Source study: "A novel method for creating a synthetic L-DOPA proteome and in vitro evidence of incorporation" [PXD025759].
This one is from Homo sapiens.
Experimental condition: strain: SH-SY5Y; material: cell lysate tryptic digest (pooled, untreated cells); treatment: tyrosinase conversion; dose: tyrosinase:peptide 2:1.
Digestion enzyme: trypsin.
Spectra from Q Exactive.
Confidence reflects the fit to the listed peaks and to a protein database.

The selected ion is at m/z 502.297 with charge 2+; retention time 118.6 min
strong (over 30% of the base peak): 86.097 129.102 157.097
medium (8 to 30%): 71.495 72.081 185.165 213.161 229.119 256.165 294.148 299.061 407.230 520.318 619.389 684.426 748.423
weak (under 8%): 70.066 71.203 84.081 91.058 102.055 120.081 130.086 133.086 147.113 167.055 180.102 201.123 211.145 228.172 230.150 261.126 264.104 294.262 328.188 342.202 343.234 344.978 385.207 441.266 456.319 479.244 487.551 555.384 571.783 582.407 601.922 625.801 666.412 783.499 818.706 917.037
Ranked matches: {"[Carbamyl]-IVEVLLM[Oxidation]K": "fairly high, 90%"}
Modified residues: carbamylation on the N-terminus and oxidation on M7
Elemental formula: C45H82N10O13S
Calculated mass: 1002.5784 Da
Share of listed intensity explained: 87%
Residues the ladder does not order: none
Matched peaks:
147.113 y1 +K
294.148 y2 +M[Oxidation]
407.230 y3 +L
520.318 y4 +L
619.389 y5 +V
748.423 y6 +E
157.097 b1 +[Carbamyl]-I
256.165 b2 +V
385.207 b3 +E
130.086 y1-NH3
230.150 y2-CH4SO
343.234 y3-CH4SO
456.319 y4-CH4SO
555.384 y5-CH4SO
684.426 y6-CH4SO
783.499 y7-CH4SO
129.102 a1
228.172 a2
185.165 int(VL-CO)
201.123 int(VE-CO)
213.161 int(VL)
229.119 int(VE)
261.126 int(LM[Oxidation])
328.188 int(VEV)
342.202 int(EVL)
72.081 Imm-V
84.081 Imm-K-NH3
86.097 Imm-L/I
102.055 Imm-E